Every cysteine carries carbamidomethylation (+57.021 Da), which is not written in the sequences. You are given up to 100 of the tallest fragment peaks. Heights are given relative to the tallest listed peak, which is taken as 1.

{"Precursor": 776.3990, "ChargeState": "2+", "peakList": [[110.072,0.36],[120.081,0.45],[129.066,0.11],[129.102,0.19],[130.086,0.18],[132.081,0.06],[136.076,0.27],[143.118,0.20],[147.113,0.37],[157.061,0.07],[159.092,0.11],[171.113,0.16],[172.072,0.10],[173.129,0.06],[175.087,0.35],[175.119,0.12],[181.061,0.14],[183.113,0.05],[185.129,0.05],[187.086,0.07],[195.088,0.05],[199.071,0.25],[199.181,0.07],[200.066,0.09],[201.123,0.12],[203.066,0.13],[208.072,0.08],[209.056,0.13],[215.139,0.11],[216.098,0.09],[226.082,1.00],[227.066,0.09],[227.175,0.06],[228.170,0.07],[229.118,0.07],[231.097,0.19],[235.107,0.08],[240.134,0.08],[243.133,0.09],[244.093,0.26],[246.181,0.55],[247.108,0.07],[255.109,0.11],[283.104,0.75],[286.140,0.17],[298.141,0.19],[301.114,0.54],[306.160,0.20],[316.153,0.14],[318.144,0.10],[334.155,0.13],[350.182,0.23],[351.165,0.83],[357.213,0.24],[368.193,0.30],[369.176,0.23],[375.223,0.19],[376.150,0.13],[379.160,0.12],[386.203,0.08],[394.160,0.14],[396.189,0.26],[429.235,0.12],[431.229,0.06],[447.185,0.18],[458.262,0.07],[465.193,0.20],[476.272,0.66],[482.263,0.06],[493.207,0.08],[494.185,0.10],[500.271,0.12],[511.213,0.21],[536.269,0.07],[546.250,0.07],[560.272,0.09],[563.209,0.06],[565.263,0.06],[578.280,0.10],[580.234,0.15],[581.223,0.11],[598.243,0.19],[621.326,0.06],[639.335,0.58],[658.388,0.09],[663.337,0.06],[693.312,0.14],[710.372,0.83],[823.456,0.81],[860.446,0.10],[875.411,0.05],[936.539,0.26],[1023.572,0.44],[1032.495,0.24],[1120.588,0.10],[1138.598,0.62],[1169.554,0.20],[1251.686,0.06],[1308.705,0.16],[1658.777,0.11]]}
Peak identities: y1 (147.113), y2 (246.181), y3 (375.223), y4 (476.272), y5 (639.335), y6 (710.372), y7 (823.456), y8 (936.539), y9 (1023.572), y10 (1138.598), y11 (1251.686), y12 (1308.705), b2 (244.093), b3 (301.114), y1-H2O (129.102), y1-NH3 (130.086), y2-H2O (228.170), y3-H2O (357.213), y4-H2O (458.262), y5-H2O (621.326), y10-H2O (1120.588), b2-H2O (226.082), b2-NH3 (227.066), b3-H2O (283.104), b4-H2O (396.189), b5-H2O (511.213), b6-H2O (598.243), a2 (216.098), internal-GL-CO (143.118), internal-GL (171.113), internal-NG (172.072), internal-SL-CO (173.129), internal-SL-H2O (183.113), internal-LA (185.129), internal-LL-CO (199.181), internal-SL (201.123), internal-DS (203.066), internal-LL (227.175), internal-LD (229.118), internal-TE (231.097), internal-AY (235.107), internal-GLD (286.140), internal-LDS-H2O (298.141), internal-LDS (316.153), internal-YTE-H2O (376.150), internal-YTE (394.160), internal-LDSL (429.235), imm. Y (136.076)
Candidate: ENGLDSLLAYTEVK - 99%
Molecular formula: C68H110N16O25; Share of listed intensity explained: 62%; Cleavages seen: 12 of 13; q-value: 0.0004; Measured neutral mass: 1550.783 Da; Stretches of unproven order: E1-N2

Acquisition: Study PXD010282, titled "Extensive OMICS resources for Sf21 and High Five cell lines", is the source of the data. Organisms in this study: Spodoptera frugiperda and Trichoplusia ni. Sample conditions: strain: Sf21; material: cells; extract: tryptic peptides, high pH reversed-phase prefractionated; method: MaxQuant Andromeda peak list, HCD FTMS. Digestion enzyme: trypsin. These are deconvoluted peaks, so an ion of higher charge, the precursor included, can appear at its 1+ m/z.